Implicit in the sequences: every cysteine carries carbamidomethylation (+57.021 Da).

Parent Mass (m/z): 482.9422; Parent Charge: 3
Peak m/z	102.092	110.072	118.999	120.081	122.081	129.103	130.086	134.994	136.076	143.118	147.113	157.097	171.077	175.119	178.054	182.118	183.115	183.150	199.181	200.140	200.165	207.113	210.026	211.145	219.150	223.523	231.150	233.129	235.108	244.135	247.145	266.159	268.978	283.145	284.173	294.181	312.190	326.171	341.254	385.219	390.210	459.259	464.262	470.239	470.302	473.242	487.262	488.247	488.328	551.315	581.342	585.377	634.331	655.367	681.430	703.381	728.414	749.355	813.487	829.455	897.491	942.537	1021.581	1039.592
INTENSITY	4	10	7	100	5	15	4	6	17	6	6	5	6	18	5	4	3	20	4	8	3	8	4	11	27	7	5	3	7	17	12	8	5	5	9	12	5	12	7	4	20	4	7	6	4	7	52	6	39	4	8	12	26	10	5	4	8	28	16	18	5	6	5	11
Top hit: KLVFPIDFPSQR [99%]
Modifications: none
Elemental formula: C69H107N17O17
Calculated monoisotopic mass: 1445.8031 Da
Precursor mass error: +1.2 ppm
Explained intensity: 62%
Backbone bonds with an ion: 8 of 11
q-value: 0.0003
Source protein: Signal peptidase complex subunit 1 (SPC1, P46965)
Protein positions: 11-22
Organism: Saccharomyces cerevisiae
Measured neutral mass: 1445.805 Da
Order taken from the database: K1-V3, S10-Q11
Peak identities: {"120.081": "immonium F", "175.119": "y1", "183.150": "internal PI-CO", "211.145": "internal PI", "219.150": "internal VF-CO", "244.135": "y4++", "247.145": "internal VF", "326.171": "internal PID", "341.254": "b3", "390.210": "y3", "470.239": "y4-NH3", "473.242": "internal FPID", "487.262": "y4", "488.328": "b4", "585.377": "b5", "634.331": "y5", "681.430": "b6-NH3", "749.355": "y6", "813.487": "b7", "942.537": "b8-H2O", "1039.592": "b9-H2O"}

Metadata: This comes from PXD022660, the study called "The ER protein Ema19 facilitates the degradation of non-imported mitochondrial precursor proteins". Organisms in this study: Chlamydomonas reinhardtii and Saccharomyces cerevisiae. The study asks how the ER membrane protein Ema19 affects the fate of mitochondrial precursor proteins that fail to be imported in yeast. Experimental condition: material: cell lysate; medium: full medium with 2% glucose; extract: GFP-Trap co-immunoprecipitation, on-bead tryptic digest. The proteins had been digested by trypsin. Measured on Q Exactive HF. Fragments with a clear isotope pattern were recalculated as singly charged ions.